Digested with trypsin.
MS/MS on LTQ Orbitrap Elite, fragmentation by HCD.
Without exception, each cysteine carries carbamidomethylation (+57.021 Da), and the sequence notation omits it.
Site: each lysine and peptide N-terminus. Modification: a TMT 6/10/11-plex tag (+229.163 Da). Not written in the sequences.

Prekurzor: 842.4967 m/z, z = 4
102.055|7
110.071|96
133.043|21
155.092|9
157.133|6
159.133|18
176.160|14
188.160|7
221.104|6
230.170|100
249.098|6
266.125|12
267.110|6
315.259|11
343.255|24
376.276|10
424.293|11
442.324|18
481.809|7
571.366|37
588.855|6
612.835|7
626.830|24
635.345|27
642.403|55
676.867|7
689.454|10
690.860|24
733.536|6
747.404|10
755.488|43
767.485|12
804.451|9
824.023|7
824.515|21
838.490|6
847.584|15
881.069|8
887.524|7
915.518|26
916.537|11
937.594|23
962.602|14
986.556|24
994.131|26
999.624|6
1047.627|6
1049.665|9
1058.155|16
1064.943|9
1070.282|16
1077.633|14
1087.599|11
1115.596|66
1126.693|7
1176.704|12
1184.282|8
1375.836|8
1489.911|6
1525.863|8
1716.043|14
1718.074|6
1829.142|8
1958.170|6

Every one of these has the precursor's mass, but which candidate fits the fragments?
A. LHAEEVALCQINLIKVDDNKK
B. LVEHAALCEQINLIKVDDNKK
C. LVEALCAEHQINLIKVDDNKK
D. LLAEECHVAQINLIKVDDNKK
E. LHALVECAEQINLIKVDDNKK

It's C: LVEALCAEHQINLIKVDDNKK.

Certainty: confident, 99%
Peak labels:
102.055  imm E
110.071  imm H
133.043  imm C(cam)
230.170  cleaved tag
249.098  EH-H2O internal
266.125  HQ internal
267.110  EH internal
315.259  a(1)
343.255  b(1)
376.276  y(1)
424.293  y(3)++
442.324  b(2)
481.809  y(4)++
571.366  b(3)
588.855  y(6)++
626.830  b(9)++
642.403  b(4)
690.860  b(10)++
733.536  y(2)
747.404  b(11)++
755.488  b(5)
767.485  y(7)++
824.023  y(8)++
847.584  y(3)
887.524  a(6)
915.518  b(6)
937.594  y(10)++
962.602  y(4)
986.556  b(7)
994.131  y(11)++
1058.155  y(12)++
1077.633  y(5)
1087.599  a(8)
1115.596  b(8)
1126.693  y(13)++
1176.704  y(6)